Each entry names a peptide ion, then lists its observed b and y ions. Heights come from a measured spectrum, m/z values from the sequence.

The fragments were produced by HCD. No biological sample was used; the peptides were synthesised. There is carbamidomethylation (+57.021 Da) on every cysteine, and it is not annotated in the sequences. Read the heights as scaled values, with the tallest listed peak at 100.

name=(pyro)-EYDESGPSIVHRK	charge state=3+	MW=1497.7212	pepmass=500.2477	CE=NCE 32
(490.785, 100) y9^2
(447.269, 73) y8^2
(418.759, 46) y7^2
(539.341, 37) y4
(275.103, 32) b2
(612.820, 29) y11^2
(440.273, 25) y3
(390.130, 23) b3
(555.307, 23) y10^2
(303.214, 11) y2
(739.457, 11) y6
(652.425, 9) y5
(370.232, 6) y6^2
(147.113, 5) y1
(836.510, 5) y7
(270.174, 4) y4^2
(326.716, 3) y5^2
(893.532, 3) y8
(220.640, 2) y3^2
(519.172, 2) b4
(980.564, 2) y9
(606.204, 1) b5

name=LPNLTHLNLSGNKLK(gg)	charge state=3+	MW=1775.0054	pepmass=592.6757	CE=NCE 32
(760.431, 100) y6
(783.442, 53) y13^2
(831.968, 50) y14^2
(261.156, 43) y1
(673.399, 42) y5
(452.256, 37) b8^2
(873.515, 32) y7
(987.558, 32) y8
(676.378, 29) b6
(211.144, 24) b2
(374.240, 22) y2
(726.420, 20) y12^2
(325.187, 16) b3
(669.878, 15) y11^2
(701.894, 15) b13^2
(619.354, 13) y10^2
(338.692, 12) b6^2
(903.505, 12) b8
(502.335, 11) y3
(616.378, 11) y4
(1100.642, 11) y9
(395.235, 5) b7^2
(1237.701, 5) y10
(380.719, 4) y6^2
(437.261, 4) y7^2
(539.319, 4) b5
(758.436, 4) b14^2
(508.798, 3) b9^2

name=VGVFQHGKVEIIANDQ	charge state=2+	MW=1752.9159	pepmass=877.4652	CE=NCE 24
(804.431, 100) b15^2
(1307.747, 68) b12
(447.183, 56) y4
(1194.663, 41) b11
(1378.784, 31) b13
(560.267, 30) y5
(376.146, 29) y3
(746.917, 28) b14^2
(262.103, 26) y2
(654.377, 20) b12^2
(689.896, 19) b13^2
(147.076, 17) y1
(597.835, 17) b11^2
(668.352, 17) b6
(1081.579, 16) b10
(1223.638, 14) y11
(1086.579, 12) y10
(952.536, 11) b9
(749.886, 10) y13^2
(853.468, 9) b8
(673.352, 7) y6
(1492.827, 7) b14
(256.166, 6) b3
(802.394, 6) y7
(531.293, 5) b5
(541.293, 5) b10^2
(725.373, 4) b7
(827.931, 4) y15^2
(1607.854, 4) b15
(403.234, 3) b4
(676.352, 3) y12^2
(799.420, 3) y14^2
(1351.696, 3) y12
(612.323, 2) y11^2
(901.463, 2) y8
(1498.765, 2) y13
(1029.557, 1) y9

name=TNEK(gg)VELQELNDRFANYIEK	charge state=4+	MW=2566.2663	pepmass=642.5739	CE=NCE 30
(756.378, 100) y12^2
(820.407, 86) y13^2
(691.857, 54) y11^2
(876.949, 42) y14^2
(941.471, 33) y15^2
(635.315, 31) y10^2
(216.098, 30) b2
(815.389, 22) b6
(276.155, 19) y2
(991.005, 18) y16^2
(147.113, 17) y1
(587.278, 12) b4
(686.347, 12) b5
(741.718, 10) y17^3
(345.140, 8) b3
(389.239, 7) y3
(520.780, 7) y8^2
(928.473, 7) b7
(464.740, 6) b7^2
(578.293, 6) y9^2
(666.346, 5) y5
(784.733, 5) y18^3
(408.198, 4) b6^2
(737.383, 4) y6
(343.677, 3) b5^2
(547.274, 3) y13^3
(552.303, 3) y4
(822.747, 3) y19^3
(884.451, 3) y7
(1040.552, 3) y8
(294.143, 2) b4^2
(528.770, 2) b8^2
(584.969, 2) y14^3
(593.291, 2) b9^2
(442.729, 1) y7^2
(461.574, 1) y11^3

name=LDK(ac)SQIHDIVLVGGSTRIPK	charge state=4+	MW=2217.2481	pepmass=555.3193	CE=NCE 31
(815.473, 100) y8
(702.398, 34) b12^2
(914.542, 33) y9
(490.246, 30) b8^2
(596.322, 28) b10^2
(546.788, 24) b9^2
(457.775, 21) y9^2
(758.452, 21) y7
(664.053, 20) y18^3
(244.166, 19) y2
(1191.637, 19) b10
(408.240, 18) y8^2
(910.523, 17) y17^2
(979.484, 16) b8
(607.351, 15) y17^3
(229.118, 14) b2
(746.436, 12) y14^2
(399.224, 11) b3
(514.317, 11) y10^2
(1027.626, 11) y10
(147.113, 9) y1
(497.960, 9) y14^3
(1092.568, 8) b9
(677.906, 7) y13^2
(802.978, 7) y15^2
(563.851, 6) y11^2
(701.430, 6) y6
(931.510, 6) b17^2
(379.730, 5) y7^2
(432.732, 5) b7^2
(620.393, 5) y12^2
(578.340, 3) y16^3
(614.398, 2) y5
(727.398, 2) b6

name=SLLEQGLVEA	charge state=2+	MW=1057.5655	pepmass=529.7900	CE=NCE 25
(219.098, 100) y2
(741.414, 95) b7
(840.483, 95) b8
(201.123, 63) b2
(628.330, 47) b6
(969.525, 42) b9
(314.207, 37) b3
(318.166, 24) y3
(443.250, 24) b4

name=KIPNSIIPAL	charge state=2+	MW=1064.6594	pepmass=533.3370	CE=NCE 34
(300.192, 100) y3
(766.482, 34) b7
(132.102, 20) y1
(653.398, 16) b6
(203.139, 8) y2
(934.572, 6) b9
(242.186, 4) b2
(413.276, 4) y4
(540.314, 4) b5
(327.203, 3) b6^2
(383.745, 3) b7^2
(432.271, 2) b8^2

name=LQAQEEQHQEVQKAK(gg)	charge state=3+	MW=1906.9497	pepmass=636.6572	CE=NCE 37
(332.193, 100) y2
(242.150, 99) b2
(261.156, 90) y1
(460.288, 84) y3
(833.911, 42) y13^2
(687.415, 29) y5
(1081.575, 29) y8
(816.457, 28) y6
(541.291, 22) y8^2
(734.363, 22) y11^2
(588.346, 21) y4
(944.516, 19) y7
(313.187, 18) b3
(669.842, 8) y10^2
(1467.719, 6) y11
(1209.633, 5) y9
(1338.676, 5) y10

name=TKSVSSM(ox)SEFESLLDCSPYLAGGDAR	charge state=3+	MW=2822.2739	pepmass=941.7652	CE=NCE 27
(919.463, 100) y9
(1281.553, 38) y12
(546.263, 35) y6
(475.226, 34) y5
(1006.495, 32) y10
(1166.526, 25) y11
(246.156, 23) y2
(460.235, 20) y9^2
(659.347, 18) y7
(1394.637, 17) y13
(822.410, 12) y8
(829.385, 11) b15^2
(953.424, 11) b9
(697.822, 7) y13^2
(1316.568, 7) b12
(1429.651, 7) b13
(175.119, 6) y1
(230.150, 6) b2
(658.787, 6) b12^2
(1100.493, 6) b10
(503.751, 5) y10^2
(583.767, 5) y11^2
(715.329, 5) b13^2
(754.364, 5) y14^2
(952.916, 5) b17^2
(1542.736, 5) b14
(416.250, 4) b4
(771.871, 4) b14^2
(1657.763, 4) b15
(361.183, 3) y3
(418.204, 3) y4
(641.280, 3) y12^2
(737.350, 3) b7
(1904.825, 3) b17
(238.117, 1) y5^2

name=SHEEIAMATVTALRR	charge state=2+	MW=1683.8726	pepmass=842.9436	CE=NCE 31
(225.098, 100) b2
(175.119, 86) y1
(483.183, 76) b4
(354.141, 53) b3
(596.267, 43) b5
(666.377, 37) y12^2
(601.856, 36) y11^2
(667.305, 35) b6
(1510.768, 34) b14
(1089.620, 32) y10
(730.898, 31) y13^2
(1018.583, 26) y9
(887.542, 20) y8
(798.345, 17) b7
(869.382, 12) b8
(1202.704, 11) y11
(1460.789, 11) y13
(816.505, 10) y7
(616.389, 8) y5
(545.313, 7) y10^2

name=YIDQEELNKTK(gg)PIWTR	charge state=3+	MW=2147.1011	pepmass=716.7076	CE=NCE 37
(672.383, 100) y5
(1015.568, 52) y7
(914.521, 37) y6
(1257.706, 29) y9
(1143.663, 21) y8
(462.246, 20) y3
(936.484, 19) y14^2
(175.119, 17) y1
(936.978, 15) b14^2
(277.155, 13) b2
(276.167, 10) y2
(1370.790, 9) y10
(572.335, 8) y8^2
(575.330, 8) y4
(814.941, 8) y12^2
(392.182, 6) b3
(629.357, 6) y9^2
(685.899, 5) y10^2
(878.971, 5) y13^2
(1499.833, 4) y11